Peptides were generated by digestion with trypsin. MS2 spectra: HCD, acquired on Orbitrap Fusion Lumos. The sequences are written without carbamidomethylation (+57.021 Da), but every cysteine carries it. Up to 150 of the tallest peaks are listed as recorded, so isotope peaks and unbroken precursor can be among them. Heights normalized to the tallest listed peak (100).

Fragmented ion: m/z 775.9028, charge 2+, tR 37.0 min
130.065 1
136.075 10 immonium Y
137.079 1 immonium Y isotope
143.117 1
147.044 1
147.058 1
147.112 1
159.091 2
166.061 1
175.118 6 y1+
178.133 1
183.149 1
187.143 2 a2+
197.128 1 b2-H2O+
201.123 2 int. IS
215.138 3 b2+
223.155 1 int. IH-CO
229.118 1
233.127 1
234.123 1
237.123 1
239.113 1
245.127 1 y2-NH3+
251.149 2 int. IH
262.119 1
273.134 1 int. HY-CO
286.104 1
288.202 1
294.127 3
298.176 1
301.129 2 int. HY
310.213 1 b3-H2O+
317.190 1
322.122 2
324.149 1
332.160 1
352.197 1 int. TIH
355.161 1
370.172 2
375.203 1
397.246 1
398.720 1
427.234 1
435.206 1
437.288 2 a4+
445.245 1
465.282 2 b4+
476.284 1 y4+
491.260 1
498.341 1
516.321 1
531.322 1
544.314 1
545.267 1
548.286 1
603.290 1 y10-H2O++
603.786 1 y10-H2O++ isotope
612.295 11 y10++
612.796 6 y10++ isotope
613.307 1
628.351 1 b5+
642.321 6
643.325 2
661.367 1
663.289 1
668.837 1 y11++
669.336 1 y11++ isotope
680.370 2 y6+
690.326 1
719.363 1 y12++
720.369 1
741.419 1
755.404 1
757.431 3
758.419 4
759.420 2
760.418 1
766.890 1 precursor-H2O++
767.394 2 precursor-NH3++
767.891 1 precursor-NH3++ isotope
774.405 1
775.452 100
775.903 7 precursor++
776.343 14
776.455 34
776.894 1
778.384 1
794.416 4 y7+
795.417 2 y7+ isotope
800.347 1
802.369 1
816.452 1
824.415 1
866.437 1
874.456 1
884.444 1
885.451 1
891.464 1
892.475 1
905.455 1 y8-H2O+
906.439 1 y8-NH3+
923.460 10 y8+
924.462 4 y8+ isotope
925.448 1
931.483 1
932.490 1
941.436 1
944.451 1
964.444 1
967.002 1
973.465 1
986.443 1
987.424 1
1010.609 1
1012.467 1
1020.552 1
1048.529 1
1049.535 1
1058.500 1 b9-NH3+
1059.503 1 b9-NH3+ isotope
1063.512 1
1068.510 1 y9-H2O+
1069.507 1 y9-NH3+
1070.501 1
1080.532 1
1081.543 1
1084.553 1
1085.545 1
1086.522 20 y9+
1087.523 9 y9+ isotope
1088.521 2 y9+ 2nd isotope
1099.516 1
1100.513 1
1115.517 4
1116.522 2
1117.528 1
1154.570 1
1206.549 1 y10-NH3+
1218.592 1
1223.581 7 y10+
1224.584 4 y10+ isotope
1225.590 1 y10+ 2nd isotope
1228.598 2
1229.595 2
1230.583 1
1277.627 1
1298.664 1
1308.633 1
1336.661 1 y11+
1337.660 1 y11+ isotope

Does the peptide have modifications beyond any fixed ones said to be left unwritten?
Nope.

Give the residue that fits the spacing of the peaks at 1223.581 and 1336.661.
They sit 113.080 apart, and that matches leucine or isoleucine (L/I) (residue mass 113.084).

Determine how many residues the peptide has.
Peptide length = 13 residues.

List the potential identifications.
LTIHYENGFTISR
Certainty: firm, 99%
Other contenders: none

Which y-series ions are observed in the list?
y1, y4, y6, y7, y8, y9, y10, y11 and y12.